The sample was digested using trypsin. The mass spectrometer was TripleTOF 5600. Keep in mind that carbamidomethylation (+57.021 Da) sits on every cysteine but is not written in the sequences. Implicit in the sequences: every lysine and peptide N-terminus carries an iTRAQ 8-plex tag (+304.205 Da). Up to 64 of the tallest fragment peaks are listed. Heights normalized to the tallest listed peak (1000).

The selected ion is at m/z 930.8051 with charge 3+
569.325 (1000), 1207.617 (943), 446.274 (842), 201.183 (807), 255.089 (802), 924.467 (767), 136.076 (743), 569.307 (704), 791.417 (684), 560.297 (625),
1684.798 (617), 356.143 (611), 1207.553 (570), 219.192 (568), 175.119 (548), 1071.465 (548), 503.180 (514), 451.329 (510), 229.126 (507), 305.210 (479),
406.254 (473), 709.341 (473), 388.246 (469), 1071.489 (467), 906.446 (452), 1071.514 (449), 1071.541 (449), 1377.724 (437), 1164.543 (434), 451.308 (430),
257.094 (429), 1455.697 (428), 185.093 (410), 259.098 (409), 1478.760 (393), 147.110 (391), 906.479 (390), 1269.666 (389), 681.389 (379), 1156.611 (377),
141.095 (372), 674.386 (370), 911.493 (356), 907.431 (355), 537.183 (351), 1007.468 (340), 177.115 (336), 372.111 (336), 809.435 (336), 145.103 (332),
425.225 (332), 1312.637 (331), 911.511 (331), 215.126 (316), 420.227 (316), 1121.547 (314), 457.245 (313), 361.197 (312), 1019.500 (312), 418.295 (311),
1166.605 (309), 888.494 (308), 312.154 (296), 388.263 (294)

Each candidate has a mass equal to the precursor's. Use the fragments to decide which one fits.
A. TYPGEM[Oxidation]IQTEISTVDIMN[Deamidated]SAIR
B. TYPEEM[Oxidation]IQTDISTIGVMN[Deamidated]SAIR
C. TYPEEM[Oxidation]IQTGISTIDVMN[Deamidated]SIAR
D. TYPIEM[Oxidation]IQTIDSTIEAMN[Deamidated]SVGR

The answer is C. Counting the matched b and y ions gives 6 for A, 10 for B, 13 for C and 3 for D.

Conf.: 98%
Fragment assignments:
569.325  b2
1207.617  y11
446.274  y4
924.467  b5
136.076  immonium Y
791.417  y7
175.119  y1
503.180  int(PEEM[Oxidation])
229.126  y2-17
406.254  b1
1071.489  b6
906.446  y8
1377.724  y13
1478.760  y14
1312.637  b8
215.126  y4-17^2+
1019.500  y9